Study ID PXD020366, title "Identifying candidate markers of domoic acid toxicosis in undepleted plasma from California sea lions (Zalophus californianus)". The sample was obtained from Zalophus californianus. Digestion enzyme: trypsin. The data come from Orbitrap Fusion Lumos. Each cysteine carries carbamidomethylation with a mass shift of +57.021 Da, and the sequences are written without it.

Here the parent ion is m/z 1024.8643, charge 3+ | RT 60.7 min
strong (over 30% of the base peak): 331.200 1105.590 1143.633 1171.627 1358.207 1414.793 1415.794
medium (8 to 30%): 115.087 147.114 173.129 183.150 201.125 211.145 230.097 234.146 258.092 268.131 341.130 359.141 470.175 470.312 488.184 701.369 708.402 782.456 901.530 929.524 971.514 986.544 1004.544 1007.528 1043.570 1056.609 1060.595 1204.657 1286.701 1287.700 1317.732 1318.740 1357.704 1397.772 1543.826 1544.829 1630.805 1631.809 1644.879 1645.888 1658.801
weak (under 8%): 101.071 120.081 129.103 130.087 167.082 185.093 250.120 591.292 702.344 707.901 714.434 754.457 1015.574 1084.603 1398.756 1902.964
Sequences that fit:
* SILRPSQFGGQPCTEPLVTFRPCIPSK [0.99]
Modified residues: only the fixed ones
Molecular formula: C136H218N38O39S2
Error: +0.8 ppm
Explained intensity: 82%
Cleavages seen: 18 of 26
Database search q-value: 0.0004
Source protein: Complement component C6 (C6, A0A6J2DYP0)
Taxon: Zalophus californianus
Measured neutral mass: 3071.571 Da
Fragment annotation: imm Q (101.071); imm F (120.081); y1-H2O (129.103); y1-NH3 (130.087); y1 (147.114); int(PS-H2O) (167.082); a2 (173.129); int(PL-CO) (183.150); int(PS) (185.093); b2 (201.125); int(PL) (211.145); int(PC-CO) (230.097); y2 (234.146); int(PC) (258.092); y3 (331.200); int(PCT-H2O) (341.130); int(PCT) (359.141); b4 (470.312); int(PCTE) (488.184); y6 (701.369); y12++ (707.901); y12++ iso1 (708.402); int(PLVTFR) (714.434); a7 (754.457); b7 (782.456); a8 (901.530); b8 (929.524); b9 (986.544); y8 (1004.544); a10 (1015.574); b10 (1043.570); y9 (1105.590); a11 (1143.633); b11 (1171.627); y10 (1204.657); y11 (1317.732); y11 iso1 (1318.740); y12-NH3 (1397.772); y12 (1414.793); y12 iso1 (1415.794); y13 (1543.826); y13 iso1 (1544.829); a15 (1630.805); a15 iso1 (1631.809); y14 (1644.879); y14 iso1 (1645.888); b15 (1658.801)